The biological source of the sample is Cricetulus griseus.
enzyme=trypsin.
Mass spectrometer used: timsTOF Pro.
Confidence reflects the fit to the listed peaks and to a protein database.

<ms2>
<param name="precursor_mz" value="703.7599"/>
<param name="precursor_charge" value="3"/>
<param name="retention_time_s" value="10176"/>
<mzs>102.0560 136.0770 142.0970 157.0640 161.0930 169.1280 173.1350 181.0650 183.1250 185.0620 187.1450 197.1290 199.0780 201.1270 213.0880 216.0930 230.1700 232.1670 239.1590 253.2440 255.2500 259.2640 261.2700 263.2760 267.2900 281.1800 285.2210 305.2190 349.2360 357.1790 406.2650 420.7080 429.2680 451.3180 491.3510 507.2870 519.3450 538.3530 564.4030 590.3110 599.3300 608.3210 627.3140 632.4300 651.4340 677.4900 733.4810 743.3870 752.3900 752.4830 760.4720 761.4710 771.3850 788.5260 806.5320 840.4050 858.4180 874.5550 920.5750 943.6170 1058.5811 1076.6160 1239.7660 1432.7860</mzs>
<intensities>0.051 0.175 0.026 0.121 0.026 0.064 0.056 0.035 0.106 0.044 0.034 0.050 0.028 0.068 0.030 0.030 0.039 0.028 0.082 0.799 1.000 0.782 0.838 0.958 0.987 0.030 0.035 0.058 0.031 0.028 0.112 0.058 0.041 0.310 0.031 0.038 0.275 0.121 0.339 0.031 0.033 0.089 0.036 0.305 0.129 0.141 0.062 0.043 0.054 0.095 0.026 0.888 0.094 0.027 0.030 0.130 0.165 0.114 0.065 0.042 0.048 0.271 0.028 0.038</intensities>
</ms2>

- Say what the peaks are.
  451.3180,y(1)
564.4030,y(2)
677.4900,y(3)
806.5320,y(4)
920.5750,y(5)
406.2650,b(1)
519.3450,b(2)
632.4300,b(3)
761.4710,b(4)
874.5550,b(5)
1076.6160,b(7)
1432.7860,b(10)
788.5260,y(4)-H2O
491.3510,a(2)
733.4810,a(4)
357.1790,internal-LNE
102.0560,E immonium

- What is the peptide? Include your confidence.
  - (tmtpro)-TLLEISDLNELLK(tmtpro): secure

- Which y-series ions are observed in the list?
  y1, y2, y3, y4 and y5.